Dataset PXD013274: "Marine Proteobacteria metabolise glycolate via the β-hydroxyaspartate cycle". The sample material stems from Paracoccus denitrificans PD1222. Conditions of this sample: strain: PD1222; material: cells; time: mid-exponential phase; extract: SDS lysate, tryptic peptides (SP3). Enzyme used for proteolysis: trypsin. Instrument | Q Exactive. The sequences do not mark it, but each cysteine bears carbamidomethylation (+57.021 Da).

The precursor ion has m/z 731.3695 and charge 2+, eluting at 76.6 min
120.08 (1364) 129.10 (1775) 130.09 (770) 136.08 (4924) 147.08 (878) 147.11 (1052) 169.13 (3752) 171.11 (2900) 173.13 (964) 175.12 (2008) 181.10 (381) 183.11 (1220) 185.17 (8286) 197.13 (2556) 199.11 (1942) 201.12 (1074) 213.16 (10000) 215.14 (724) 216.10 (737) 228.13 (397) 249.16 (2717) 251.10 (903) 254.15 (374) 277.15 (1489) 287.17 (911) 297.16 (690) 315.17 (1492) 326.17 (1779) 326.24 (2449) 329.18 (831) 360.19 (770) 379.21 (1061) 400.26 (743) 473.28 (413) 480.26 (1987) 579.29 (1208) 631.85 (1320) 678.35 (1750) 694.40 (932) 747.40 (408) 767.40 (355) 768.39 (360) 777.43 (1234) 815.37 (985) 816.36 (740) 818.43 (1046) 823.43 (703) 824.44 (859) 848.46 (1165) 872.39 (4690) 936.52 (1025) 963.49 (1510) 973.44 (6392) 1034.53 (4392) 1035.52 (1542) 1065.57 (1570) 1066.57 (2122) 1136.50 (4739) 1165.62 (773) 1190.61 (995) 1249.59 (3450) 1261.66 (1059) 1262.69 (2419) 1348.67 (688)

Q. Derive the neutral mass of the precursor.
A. The calculation (m/z − 1.00728) × 2 returns 1460.724 Da.

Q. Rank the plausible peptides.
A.
  LVLYTGGYDSFAR 99%

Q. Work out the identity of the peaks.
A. 213.16 = b2, 185.17 = a2, 973.44 = y9, 136.08 = imm Y, 1136.50 = y10, 872.39 = y8, 1249.59 = y11, 249.16 = int. LY-CO, 326.24 = b3, 175.12 = y1, 480.26 = y4, 277.15 = int. LY, 120.08 = imm F, 815.37 = y7, 216.10 = int. TGG

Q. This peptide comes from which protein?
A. ABC transporter related protein (Pden_1747, A1B2V0), residues 221 to 233.

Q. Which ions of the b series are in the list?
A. b2 and b3.